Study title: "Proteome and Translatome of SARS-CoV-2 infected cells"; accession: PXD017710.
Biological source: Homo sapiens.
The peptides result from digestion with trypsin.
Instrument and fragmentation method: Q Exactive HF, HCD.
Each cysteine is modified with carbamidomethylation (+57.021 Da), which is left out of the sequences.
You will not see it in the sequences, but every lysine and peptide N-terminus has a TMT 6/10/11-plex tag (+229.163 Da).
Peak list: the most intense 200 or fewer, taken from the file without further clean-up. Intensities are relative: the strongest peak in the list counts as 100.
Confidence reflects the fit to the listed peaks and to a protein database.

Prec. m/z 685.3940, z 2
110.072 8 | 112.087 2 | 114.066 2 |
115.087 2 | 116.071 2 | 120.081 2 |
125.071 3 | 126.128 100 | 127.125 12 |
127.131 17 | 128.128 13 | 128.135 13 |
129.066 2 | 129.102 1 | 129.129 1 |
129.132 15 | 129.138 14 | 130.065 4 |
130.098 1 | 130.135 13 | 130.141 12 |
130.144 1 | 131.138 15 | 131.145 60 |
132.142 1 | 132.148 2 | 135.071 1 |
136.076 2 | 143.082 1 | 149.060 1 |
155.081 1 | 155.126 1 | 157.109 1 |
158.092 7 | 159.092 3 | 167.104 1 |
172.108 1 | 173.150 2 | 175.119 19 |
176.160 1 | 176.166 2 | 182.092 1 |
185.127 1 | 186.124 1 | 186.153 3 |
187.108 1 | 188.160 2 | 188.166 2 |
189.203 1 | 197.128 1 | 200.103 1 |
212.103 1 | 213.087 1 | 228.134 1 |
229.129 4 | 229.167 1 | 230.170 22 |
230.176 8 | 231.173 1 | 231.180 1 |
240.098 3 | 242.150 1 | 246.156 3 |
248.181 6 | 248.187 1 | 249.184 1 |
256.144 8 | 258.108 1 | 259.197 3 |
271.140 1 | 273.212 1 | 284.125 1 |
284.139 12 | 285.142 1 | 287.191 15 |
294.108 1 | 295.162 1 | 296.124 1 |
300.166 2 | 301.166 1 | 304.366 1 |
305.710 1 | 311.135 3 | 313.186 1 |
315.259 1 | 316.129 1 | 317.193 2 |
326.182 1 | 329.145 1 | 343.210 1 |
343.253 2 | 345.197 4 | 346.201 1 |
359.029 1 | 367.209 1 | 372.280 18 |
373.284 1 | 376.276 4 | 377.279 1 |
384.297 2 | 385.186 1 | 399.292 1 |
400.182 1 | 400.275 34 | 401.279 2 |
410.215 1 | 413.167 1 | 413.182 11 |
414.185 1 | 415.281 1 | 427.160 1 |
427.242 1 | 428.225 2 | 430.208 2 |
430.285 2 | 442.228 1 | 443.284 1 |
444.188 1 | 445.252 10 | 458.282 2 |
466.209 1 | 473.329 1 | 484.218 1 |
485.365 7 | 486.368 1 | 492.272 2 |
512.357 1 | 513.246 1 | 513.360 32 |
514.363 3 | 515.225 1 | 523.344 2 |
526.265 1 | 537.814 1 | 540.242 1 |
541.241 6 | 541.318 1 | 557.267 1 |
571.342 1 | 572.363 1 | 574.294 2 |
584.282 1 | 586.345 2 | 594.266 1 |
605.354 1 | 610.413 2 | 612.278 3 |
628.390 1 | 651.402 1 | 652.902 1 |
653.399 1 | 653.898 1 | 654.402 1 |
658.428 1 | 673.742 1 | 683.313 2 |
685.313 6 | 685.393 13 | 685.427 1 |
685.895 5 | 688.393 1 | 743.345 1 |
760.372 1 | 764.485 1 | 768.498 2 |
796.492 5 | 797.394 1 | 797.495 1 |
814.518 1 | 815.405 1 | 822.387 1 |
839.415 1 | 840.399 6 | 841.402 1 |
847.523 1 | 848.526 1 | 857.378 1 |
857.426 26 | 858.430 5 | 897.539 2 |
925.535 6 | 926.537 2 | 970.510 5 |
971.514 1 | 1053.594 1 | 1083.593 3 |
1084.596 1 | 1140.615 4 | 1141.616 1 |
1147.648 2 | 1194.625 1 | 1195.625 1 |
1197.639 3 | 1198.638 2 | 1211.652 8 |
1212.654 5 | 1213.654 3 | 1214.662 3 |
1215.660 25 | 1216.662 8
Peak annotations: 112.087 immonium R-NH3 | 115.087 int. AA-CO | 126.128 reporter ion | 127.125 reporter ion | 127.131 reporter ion | 128.128 reporter ion | 128.135 reporter ion | 129.129 reporter ion | 129.132 reporter ion | 129.138 reporter ion | 130.135 reporter ion | 130.141 reporter ion | 130.144 reporter ion | 131.138 reporter ion | 131.145 reporter ion | 132.142 reporter ion M+1 | 132.148 reporter ion M+1 | 143.082 int. AA | 157.109 y1-H2O | 158.092 y1-NH3 | 159.092 immonium W | 172.108 int. QA-CO | 175.119 y1 | 200.103 int. QA | 229.129 y2-NH3 | 230.170 tag ion | 231.173 tag ion M+1 | 240.098 int. EQ-H2O | 246.156 y2 | 256.144 int. PW-CO | 258.108 int. EQ | 259.197 a1 | 271.140 int. QAA | 284.139 int. PW | 285.142 int. PW M+1 | 287.191 b1 | 300.166 y3-NH3 | 311.135 int. EQA-H2O | 316.129 int. WE | 317.193 y3 | 329.145 int. EQA | 372.280 a2 | 373.284 a2 M+1 | 400.182 int. EQAA | 400.275 b2 | 401.279 b2 M+1 | 413.182 int. PWE | 414.185 int. PWE M+1 | 427.242 y4-H2O | 428.225 y4-NH3 | 444.188 int. WEQ | 445.252 y4 | 485.365 a3 | 486.368 a3 M+1 | 513.360 b3 | 514.363 b3 M+1 | 515.225 int. WEQA | 526.265 int. IPWE | 541.241 int. PWEQ | 557.267 y5-NH3 | 574.294 y5 | 610.413 b4 | 612.278 int. PWEQA | 683.313 int. PWEQAA | 685.393 precursor^2 | 685.895 precursor^2 M+1 | 743.345 y6-NH3 | 760.372 y6 | 768.498 a5 | 796.492 b5 | 797.495 b5 M+1 | 839.415 y7-H2O | 840.399 y7-NH3 | 841.402 y7-NH3 M+1 | 857.426 y7 | 858.430 y7 M+1 | 897.539 a6 | 925.535 b6 | 926.537 b6 M+1 | 970.510 y8 | 971.514 y8 M+1 | 1053.594 b7 | 1083.593 y9 | 1084.596 y9 M+1
Proposed sequence: GLIPWEQAAR, 0.99
Modified residues: only the fixed ones
Formula: C60[13C]4H101N16[15N]O16
Theoretical neutral mass: 1368.7717 Da
Intensity explained: 75%
Backbone bonds with an ion: 9 of 9
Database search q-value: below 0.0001
Organism: Homo sapiens
Precursor neutral mass: 1368.773 Da
Stretches of unproven order: none